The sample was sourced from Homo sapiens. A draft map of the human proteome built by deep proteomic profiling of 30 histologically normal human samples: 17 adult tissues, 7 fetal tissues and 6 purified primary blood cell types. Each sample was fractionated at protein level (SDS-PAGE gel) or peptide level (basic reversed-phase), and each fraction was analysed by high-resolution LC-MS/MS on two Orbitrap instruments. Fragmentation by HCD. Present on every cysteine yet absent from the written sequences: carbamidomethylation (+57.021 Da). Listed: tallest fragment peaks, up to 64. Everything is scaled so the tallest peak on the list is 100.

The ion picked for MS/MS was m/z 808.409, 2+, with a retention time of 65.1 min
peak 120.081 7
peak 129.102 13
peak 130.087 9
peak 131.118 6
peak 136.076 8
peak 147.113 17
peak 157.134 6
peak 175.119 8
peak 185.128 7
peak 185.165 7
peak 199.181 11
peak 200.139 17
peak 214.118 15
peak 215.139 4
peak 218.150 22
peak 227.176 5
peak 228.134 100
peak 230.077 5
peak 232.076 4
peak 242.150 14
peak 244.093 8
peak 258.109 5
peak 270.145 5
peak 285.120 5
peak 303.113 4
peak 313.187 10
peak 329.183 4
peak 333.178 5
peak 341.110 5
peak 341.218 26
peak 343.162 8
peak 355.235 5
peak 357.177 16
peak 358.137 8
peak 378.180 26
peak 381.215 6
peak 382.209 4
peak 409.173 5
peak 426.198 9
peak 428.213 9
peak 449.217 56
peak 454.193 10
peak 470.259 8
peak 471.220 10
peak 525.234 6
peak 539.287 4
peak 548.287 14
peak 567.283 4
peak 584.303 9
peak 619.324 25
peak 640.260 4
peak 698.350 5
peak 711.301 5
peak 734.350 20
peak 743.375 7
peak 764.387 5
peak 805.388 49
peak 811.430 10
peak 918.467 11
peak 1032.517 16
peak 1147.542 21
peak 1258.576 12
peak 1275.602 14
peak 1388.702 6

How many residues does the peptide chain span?
Its length is 15 residues.

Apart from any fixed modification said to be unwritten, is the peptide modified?
Yes; carbamylation on the N-terminus.

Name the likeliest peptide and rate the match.
  (carb)-ALLQDNIADAVACAK (secure)

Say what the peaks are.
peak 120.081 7 [unassigned]
peak 129.102 13 [y1-H2O]
peak 130.087 9 [y1-NH3]
peak 131.118 6 [unassigned]
peak 136.076 8 [unassigned]
peak 147.113 17 [y1]
peak 157.134 6 [int. IA-CO]
peak 175.119 8 [unassigned]
peak 185.128 7 [int. IA]
peak 185.165 7 [unassigned]
peak 199.181 11 [int. LL-CO]
peak 200.139 17 [a2]
peak 214.118 15 [unassigned]
peak 215.139 4 [unassigned]
peak 218.150 22 [y2]
peak 227.176 5 [int. LL]
peak 228.134 100 [b2]
peak 230.077 5 [int. DN]
peak 232.076 4 [int. AC]
peak 242.150 14 [int. LQ]
peak 244.093 8 [int. QD]
peak 258.109 5 [int. ADA]
peak 270.145 5 [unassigned]
peak 285.120 5 [unassigned]
peak 303.113 4 [int. ACA]
peak 313.187 10 [unassigned]
peak 329.183 4 [unassigned]
peak 333.178 5 [unassigned]
peak 341.110 5 [unassigned]
peak 341.218 26 [b3]
peak 343.162 8 [int. DNI]
peak 355.235 5 [int. LLQ]
peak 357.177 16 [int. LQD]
peak 358.137 8 [int. QDN]
peak 378.180 26 [y3]
peak 381.215 6 [unassigned]
peak 382.209 4 [unassigned]
peak 409.173 5 [unassigned]
peak 426.198 9 [unassigned]
peak 428.213 9 [unassigned]
peak 449.217 56 [y4]
peak 454.193 10 [unassigned]
peak 470.259 8 [int. LLQD]
peak 471.220 10 [int. LQDN]
peak 525.234 6 [unassigned]
peak 539.287 4 [unassigned]
peak 548.287 14 [y5]
peak 567.283 4 [b5-NH3]
peak 584.303 9 [b5]
peak 619.324 25 [y6]
peak 640.260 4 [unassigned]
peak 698.350 5 [b6]
peak 711.301 5 [unassigned]
peak 734.350 20 [y7]
peak 743.375 7 [unassigned]
peak 764.387 5 [unassigned]
peak 805.388 49 [y8]
peak 811.430 10 [b7]
peak 918.467 11 [y9]
peak 1032.517 16 [y10]
peak 1147.542 21 [y11]
peak 1258.576 12 [y12-NH3]
peak 1275.602 14 [y12]
peak 1388.702 6 [unassigned]

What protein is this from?
Lysozyme C (LYZ, P61626), residues 101 to 115.

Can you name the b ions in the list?
b2, b3, b5, b6 and b7.